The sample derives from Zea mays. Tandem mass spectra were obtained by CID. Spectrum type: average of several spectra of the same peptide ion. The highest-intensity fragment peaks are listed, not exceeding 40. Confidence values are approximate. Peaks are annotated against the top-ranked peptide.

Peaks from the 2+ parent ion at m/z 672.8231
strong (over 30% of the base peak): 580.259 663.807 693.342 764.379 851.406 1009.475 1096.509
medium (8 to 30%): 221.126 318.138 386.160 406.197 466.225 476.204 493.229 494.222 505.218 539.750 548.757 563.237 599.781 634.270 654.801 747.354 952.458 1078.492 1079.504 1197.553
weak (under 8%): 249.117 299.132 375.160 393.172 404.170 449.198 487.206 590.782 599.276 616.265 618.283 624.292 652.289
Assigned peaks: 406.197 y4, 493.229 y5 +S, 580.259 y6 +S, 693.342 y7 +I, 764.379 y8 +A, 851.406 y9 +S, 952.458 y10 +T, 1009.475 y11 +G, 1096.509 y12 +S, 548.757 y12^2, 1197.553 y13 +T, 599.276 y13^2, 249.117 b2 +FT, 393.172 b4 +SG, 494.222 b5 +T, 652.289 b7 +SA, 1078.492 y12-H2O, 539.750 y12-H2O^2, 318.138 b3-H2O, 375.160 b4-H2O, 476.204 b5-H2O, 563.237 b6-H2O, 634.270 b7-H2O, 747.354 b8-H2O, 221.126 a2, 466.225 a5, 624.292 a7, 663.807 p-H2O^2, 1079.504 y12-H2O isotope
Leading candidate: FTSGTSAISSGSSR
Reliability: confident
Modifications: none | Share of listed intensity explained: 88% | Order not fixed by the main ion series: G11-R14